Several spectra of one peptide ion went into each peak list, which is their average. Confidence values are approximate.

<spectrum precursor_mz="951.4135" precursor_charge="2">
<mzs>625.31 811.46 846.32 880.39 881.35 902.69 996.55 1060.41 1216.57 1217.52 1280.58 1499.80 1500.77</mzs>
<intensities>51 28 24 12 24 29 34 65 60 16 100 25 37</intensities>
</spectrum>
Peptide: GSFAGAMGYGQFM(+15.99)PSSYK (0.60)
Explained peaks: 881.35 [b10-H2O], 1060.41 [y9], 1280.58 [y11]

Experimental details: Source organism: Escherichia coli. The data were collected using HCD fragmentation. Fragment tolerance: 0.5 m/z.